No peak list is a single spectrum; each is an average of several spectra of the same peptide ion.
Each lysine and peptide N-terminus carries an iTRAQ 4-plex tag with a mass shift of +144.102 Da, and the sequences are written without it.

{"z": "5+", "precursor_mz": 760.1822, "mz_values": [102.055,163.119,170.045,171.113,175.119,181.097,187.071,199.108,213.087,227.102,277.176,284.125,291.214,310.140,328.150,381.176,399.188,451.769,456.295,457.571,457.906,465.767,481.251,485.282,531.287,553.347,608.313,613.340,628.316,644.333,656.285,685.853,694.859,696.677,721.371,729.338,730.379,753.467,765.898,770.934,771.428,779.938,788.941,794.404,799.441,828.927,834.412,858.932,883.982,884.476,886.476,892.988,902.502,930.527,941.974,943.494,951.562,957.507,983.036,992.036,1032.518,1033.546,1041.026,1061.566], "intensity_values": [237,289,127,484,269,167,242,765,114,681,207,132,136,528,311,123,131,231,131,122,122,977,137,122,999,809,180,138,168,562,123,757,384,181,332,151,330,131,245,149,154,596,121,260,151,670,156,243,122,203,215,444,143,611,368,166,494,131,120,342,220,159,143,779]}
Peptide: KEQAGQMPETAAGEPTPEPPRTSS[Phospho]PTSLPPLAR (more likely than not, 80%) or KEQAGQMPETAAGEPTPEPPRTS[Phospho]SPTSLPPLAR (less likely, 15%)
Annotation, taking the likeliest candidate: 102.06 -> imm E, 171.11 -> int. PT-CO, 175.12 -> y(1), 181.10 -> int. PT-H2O, 187.07 -> int. GE, 199.11 -> int. PT, 227.10 -> int. PE, 277.18 -> y(5) 2+, 284.13 -> int. GEP, 310.14 -> int. PET-H2O, 328.15 -> int. PET, 399.19 -> int. PETA, 456.30 -> y(4), 465.77 -> b(6) 2+, 531.29 -> b(7) 2+, 553.35 -> y(5), 628.32 -> y(17) 3+, 644.33 -> b(9) 2+, 685.85 -> b(10)-H2O 2+, 694.86 -> b(10) 2+, 721.37 -> b(11)-H2O 2+, 730.38 -> b(11) 2+, 753.47 -> y(7), 765.90 -> b(12) 2+, 779.94 -> y(15)-H3PO4 2+, 794.40 -> b(13) 2+, 828.93 -> y(15) 2+, 858.93 -> b(14) 2+, 892.99 -> y(17)-H3PO4 2+, 930.53 -> b(6), 941.97 -> y(17) 2+, 951.56 -> y(9), 992.04 -> y(19)-H3PO4 2+, 1032.52 -> y(19)-NH3 2+, 1041.03 -> y(19) 2+, 1061.57 -> b(7)

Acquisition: Taxonomy: Mus musculus. Tandem mass spectra were obtained by HCD.